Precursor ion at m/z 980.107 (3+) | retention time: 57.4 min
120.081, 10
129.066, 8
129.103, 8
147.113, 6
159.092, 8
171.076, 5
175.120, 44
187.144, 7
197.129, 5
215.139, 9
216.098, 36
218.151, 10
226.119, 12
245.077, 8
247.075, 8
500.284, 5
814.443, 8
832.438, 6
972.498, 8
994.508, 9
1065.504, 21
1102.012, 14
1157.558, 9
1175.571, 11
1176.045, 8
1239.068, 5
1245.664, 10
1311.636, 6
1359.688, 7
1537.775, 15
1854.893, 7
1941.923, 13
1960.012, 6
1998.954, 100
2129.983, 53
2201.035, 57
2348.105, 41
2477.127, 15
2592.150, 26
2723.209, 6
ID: TNMDEFAMGSSTEYSIYGPSRNPIDR (90%)
Elemental formula: C124H188N34O45S2
Intensity explained: 75%
Observed mass: 2937.299 Da
Order not fixed by the main ion series: T1-N2, S11-E13, Y14-N22, P23-D25
Peaks accounted for: 120.081 (imm(F)), 175.120 (y1), 216.098 (b2), 245.077 (int DE), 247.075 (int MD), 500.284 (y4), 994.508 (y9-NH3), 1065.504 (y19++), 1157.558 (y10-NH3), 1239.068 (y22++), 1537.775 (y13), 1854.893 (y16), 1941.923 (y17), 1998.954 (y18), 2129.983 (y19), 2201.035 (y20), 2348.105 (y21), 2477.127 (y22), 2592.150 (y23), 2723.209 (y24)

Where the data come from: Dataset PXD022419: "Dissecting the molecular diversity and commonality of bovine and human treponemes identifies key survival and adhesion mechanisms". Sample details: material: cell pellet. Digestion was done with trypsin. Mass spectrometer used: Q Exactive.